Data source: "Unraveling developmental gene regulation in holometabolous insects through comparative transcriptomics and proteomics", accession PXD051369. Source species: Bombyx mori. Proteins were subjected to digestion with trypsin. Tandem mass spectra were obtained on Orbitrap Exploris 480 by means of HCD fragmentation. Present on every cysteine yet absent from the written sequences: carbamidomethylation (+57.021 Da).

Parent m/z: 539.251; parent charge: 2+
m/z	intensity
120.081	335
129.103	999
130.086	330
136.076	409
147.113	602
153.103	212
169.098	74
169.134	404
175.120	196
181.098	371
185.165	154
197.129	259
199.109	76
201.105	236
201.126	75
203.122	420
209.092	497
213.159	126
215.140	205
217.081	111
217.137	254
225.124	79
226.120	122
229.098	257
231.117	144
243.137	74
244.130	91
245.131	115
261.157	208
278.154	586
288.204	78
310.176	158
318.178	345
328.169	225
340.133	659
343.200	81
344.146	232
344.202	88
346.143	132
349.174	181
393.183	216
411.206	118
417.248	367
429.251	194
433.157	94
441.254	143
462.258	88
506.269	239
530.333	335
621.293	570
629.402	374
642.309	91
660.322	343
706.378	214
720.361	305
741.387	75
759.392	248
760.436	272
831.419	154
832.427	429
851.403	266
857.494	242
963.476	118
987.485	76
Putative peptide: EPMVN(+0.98)LDMK
Confidence: 99%
Modified residues: deamidation on N5
Chemical formula: C45H76N10O16S2
Identified fragments:
120.081	335	n/a
129.103	999	y1-18
130.086	330	y1-17
136.076	409	n/a
147.113	602	y1
153.103	212	n/a
169.098	74	n/a
169.134	404	n/a
175.120	196	n/a
181.098	371	n/a
185.165	154	n/a
197.129	259	n/a
199.109	76	a2
201.105	236	n/a
201.126	75	n/a
203.122	420	n/a
209.092	497	b2-18
213.159	126	n/a
215.140	205	n/a
217.081	111	n/a
217.137	254	n/a
225.124	79	n/a
226.120	122	n/a
229.098	257	n/a
231.117	144	n/a
243.137	74	n/a
244.130	91	n/a
245.131	115	n/a
261.157	208	n/a
278.154	586	y2
288.204	78	n/a
310.176	158	n/a
318.178	345	n/a
328.169	225	int PMV
340.133	659	b3-18
343.200	81	n/a
344.146	232	int N(+0.98)LD
344.202	88	n/a
346.143	132	int MVN(+0.98)
349.174	181	n/a
393.183	216	y3
411.206	118	n/a
417.248	367	n/a
429.251	194	n/a
433.157	94	n/a
441.254	143	n/a
462.258	88	n/a
506.269	239	y4
530.333	335	n/a
621.293	570	y5
629.402	374	n/a
642.309	91	n/a
660.322	343	n/a
706.378	214	n/a
720.361	305	y6
741.387	75	n/a
759.392	248	n/a
760.436	272	n/a
831.419	154	n/a
832.427	429	n/a
851.403	266	y7
857.494	242	n/a
963.476	118	n/a
987.485	76	n/a